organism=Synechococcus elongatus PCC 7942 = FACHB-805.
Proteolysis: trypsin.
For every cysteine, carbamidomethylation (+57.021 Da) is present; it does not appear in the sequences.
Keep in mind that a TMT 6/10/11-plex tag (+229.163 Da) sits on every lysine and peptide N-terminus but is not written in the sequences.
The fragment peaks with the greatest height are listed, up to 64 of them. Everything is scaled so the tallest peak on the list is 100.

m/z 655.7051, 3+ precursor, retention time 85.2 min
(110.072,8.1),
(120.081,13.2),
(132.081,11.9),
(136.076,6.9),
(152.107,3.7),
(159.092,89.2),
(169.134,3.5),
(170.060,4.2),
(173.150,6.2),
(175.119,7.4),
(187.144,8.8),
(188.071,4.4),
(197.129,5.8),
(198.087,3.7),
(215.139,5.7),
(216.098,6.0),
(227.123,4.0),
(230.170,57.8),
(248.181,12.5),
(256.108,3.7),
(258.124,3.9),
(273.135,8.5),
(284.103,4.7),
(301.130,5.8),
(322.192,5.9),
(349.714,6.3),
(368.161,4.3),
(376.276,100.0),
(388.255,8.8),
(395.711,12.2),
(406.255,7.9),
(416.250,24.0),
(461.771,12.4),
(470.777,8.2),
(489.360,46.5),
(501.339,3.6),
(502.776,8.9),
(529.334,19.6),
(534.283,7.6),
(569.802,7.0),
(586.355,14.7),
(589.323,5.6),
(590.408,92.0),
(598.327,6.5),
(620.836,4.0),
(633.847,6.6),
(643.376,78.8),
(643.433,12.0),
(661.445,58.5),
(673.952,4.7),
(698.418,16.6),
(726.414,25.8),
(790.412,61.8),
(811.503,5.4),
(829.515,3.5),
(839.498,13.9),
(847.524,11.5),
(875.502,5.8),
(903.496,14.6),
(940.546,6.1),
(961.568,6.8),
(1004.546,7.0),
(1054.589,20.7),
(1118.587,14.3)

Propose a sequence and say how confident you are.
WLGGM(ox)LTNWATIK (99%)

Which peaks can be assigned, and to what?
immonium W at 159.09, int. LT-CO at 187.14, int. LT-H2O at 197.13, int. TN-H2O at 198.09, int. LT at 215.14, int. TN at 216.10, intact tag at 230.17, int. WA at 258.12, int. NW-CO at 273.14, int. NW at 301.13, y_1 at 376.28, a_1 at 388.26, b_1 at 416.25, y_2 at 489.36, a_2 at 501.34, b_2 at 529.33, b_3 at 586.36, y_3 at 590.41, b_4 at 643.38, y_4-H2O at 643.43, y_4 at 661.45, b_5-CH4SO at 726.41, b_5 at 790.41, y_5-H2O at 829.52, b_6-CH4SO at 839.50, y_5 at 847.52, a_6 at 875.50, b_6 at 903.50, b_7-CH4SO at 940.55, y_6 at 961.57, b_7 at 1004.55, b_8-CH4SO at 1054.59, b_8 at 1118.59

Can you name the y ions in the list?
y1, y2, y3, y4, y5 and y6.

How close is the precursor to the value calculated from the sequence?
The calculated value is m/z 655.7059, and the resulting error is -1.3 ppm.